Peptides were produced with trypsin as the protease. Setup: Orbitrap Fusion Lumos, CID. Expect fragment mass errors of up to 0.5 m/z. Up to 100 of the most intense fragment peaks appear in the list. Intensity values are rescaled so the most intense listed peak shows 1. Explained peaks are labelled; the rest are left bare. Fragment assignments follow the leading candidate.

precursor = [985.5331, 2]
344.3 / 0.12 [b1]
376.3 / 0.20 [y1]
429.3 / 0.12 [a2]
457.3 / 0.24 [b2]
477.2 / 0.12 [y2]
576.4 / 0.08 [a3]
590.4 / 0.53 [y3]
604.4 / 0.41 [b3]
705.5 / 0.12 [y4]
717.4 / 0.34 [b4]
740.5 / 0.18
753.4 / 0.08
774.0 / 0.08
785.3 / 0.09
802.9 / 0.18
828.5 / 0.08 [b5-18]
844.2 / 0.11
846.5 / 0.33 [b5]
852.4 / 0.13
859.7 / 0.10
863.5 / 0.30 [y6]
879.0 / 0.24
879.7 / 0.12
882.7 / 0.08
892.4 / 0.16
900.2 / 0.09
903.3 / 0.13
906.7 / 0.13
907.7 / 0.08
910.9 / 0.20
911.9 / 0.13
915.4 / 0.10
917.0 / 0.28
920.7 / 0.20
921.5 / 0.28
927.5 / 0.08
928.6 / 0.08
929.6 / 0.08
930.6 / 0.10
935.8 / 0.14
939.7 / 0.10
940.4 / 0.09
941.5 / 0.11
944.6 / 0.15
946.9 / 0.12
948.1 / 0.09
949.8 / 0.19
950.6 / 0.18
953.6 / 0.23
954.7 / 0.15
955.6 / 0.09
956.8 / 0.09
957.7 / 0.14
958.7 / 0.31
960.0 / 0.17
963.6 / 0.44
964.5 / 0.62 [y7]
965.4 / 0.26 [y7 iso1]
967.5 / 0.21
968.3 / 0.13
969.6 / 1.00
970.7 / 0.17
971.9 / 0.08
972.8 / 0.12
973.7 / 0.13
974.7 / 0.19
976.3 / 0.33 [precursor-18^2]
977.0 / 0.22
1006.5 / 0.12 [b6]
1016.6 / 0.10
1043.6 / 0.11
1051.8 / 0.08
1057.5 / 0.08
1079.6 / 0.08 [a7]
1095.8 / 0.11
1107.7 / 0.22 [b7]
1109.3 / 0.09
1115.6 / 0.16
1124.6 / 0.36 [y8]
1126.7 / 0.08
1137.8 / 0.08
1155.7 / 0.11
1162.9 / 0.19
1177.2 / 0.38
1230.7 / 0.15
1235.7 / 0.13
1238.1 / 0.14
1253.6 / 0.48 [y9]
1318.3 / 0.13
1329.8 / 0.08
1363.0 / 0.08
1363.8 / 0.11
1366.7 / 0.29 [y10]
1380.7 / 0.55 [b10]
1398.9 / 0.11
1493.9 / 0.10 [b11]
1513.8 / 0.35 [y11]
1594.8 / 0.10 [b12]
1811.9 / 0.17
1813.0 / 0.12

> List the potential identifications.
1. [+229.1629]-NIFIEC[+57.0215]TGTDLTK[+229.1629]: 0.99

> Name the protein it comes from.
Phenylalanine--tRNA ligase beta subunit (Farsb, Q68FT7), residues 250 to 262 (other genes whose proteins hold it: 1).

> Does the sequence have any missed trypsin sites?
Count: 0.

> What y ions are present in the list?
y1, y2, y3, y4, y6, y7, y8, y9, y10 and y11.